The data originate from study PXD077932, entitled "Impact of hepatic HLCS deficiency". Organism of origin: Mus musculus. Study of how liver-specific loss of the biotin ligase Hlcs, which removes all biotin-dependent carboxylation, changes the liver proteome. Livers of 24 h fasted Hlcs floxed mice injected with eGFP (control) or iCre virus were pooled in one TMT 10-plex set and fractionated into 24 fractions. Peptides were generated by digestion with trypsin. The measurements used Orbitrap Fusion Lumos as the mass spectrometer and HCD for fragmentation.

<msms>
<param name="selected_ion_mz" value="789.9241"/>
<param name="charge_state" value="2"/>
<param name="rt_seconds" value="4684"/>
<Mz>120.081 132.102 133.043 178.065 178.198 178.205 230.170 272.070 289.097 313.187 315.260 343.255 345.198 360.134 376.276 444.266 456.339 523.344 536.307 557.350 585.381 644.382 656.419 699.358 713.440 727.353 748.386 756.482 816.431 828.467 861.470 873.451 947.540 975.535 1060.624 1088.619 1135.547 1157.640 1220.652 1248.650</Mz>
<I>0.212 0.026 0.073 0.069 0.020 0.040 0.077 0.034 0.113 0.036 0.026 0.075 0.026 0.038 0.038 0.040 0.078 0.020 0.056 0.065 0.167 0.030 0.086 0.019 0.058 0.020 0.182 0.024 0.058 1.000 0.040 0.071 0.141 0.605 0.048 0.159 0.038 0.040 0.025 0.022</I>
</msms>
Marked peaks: y1 = 132.10; b1 = 343.26; b2 = 456.34; b3 = 585.38; b4 = 656.42; b5 = 713.44; b6 = 828.47; b7 = 975.54; b8 = 1088.62; b9 = 1248.65; y3-18 = 313.19; a1 = 315.26; a7 = 947.54; a8 = 1060.62; a9 = 1220.65; internal C[Carbamidomethyl]Q = 289.10; internal C[Carbamidomethyl]QA = 360.13; immonium F = 120.08; immonium C(cam) = 133.04; whole tag = 230.17
Best candidate: [TMT6plex]-LLEAGDFIC[Carbamidomethyl]QAL
Probability correct: 0.99
Mods: a TMT 6/10/11-plex tag on the N-terminus and carbamidomethylation on C9
Formula: C68[13C]4H116N15[15N]O21S
Calculated mass: 1577.8326 Da
Matched intensity: 77%
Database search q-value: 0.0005
Neutral mass: 1577.834 Da
Termini: one end was not made by the enzyme
Residues the ladder does not order: Q10-A11